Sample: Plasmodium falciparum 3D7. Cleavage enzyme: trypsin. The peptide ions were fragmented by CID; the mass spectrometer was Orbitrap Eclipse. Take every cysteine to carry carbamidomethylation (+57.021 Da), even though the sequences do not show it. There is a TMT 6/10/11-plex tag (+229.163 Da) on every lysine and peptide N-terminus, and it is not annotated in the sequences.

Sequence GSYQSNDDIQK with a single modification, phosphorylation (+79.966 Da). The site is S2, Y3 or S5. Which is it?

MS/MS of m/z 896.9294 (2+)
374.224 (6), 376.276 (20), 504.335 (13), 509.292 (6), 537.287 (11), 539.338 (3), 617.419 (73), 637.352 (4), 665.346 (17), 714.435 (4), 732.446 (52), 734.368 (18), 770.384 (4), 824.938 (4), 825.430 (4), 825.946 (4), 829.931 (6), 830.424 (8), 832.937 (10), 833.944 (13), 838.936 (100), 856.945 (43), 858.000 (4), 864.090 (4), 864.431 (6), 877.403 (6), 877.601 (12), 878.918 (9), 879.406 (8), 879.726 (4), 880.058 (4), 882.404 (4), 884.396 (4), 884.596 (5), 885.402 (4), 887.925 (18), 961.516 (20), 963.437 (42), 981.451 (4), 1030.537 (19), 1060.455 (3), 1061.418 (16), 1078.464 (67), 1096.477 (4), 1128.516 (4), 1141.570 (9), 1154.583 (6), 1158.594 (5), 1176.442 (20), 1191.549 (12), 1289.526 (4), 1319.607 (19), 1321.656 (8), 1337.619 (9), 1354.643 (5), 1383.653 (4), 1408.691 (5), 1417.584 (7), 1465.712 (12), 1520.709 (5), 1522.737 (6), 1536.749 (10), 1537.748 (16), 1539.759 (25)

The modification is placed on S5, which gives GSYQS[Phospho]NDDIQK. Fits S5, not Y3: b3 at 537.287, b4 at 665.346 and y7 at 1128.516. A fit to b2 at 374.224, b3 at 537.287 and b4 at 665.346 is obtained with S5 and not with S2.

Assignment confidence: confident, 99%
Labelled peaks:
  376.276 y1
  504.335 y2
  617.419 y3
  732.446 y4
  961.516 y6
  1128.516 y7
  374.224 b2
  537.287 b3
  665.346 b4
  1061.418 b7
  1176.442 b8
  1289.526 b9
  1417.584 b10
  714.435 y4-H2O
  1030.537 y7-H3PO4
  1158.594 y8-H3PO4
  1321.656 y9-H3PO4
  1408.691 y10-H3PO4
  734.368 b5-H3PO4
  963.437 b7-H3PO4
  1078.464 b8-H3PO4
  1191.549 b9-H3PO4
  1319.607 b10-H3PO4
  509.292 a3
  637.352 a4
  887.925 precursor-H2O 2+